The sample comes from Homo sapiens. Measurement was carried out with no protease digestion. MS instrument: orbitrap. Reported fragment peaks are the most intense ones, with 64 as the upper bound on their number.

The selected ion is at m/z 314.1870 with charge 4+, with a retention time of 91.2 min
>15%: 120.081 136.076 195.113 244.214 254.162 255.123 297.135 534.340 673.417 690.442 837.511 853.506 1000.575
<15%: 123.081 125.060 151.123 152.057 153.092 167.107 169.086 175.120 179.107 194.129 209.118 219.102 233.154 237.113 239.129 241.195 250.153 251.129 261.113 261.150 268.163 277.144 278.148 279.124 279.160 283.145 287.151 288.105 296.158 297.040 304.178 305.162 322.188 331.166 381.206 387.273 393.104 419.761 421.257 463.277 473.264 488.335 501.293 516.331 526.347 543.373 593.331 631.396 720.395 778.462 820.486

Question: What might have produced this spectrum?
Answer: {"RPYFRIVRF": "99%"}

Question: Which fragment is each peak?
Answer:
mz,ion
322.188,y2
421.257,y3
534.340,y4
690.442,y5
837.511,y6
1000.575,y7
254.162,b2
209.118,b3++
720.395,b5
304.178,y2-H2O
305.162,y2-NH3
516.331,y4-H2O
673.417,y5-NH3
820.486,y6-NH3
120.081,F immonium
136.076,Y immonium

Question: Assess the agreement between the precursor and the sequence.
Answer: The expected m/z is 314.1871, making the error -0.3 ppm.

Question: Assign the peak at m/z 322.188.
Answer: The ion y2 gives the peak at m/z 322.188; it corresponds to the last 2 residues (RF), charge 1+.

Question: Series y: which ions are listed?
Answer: y2, y3, y4, y5, y6 and y7.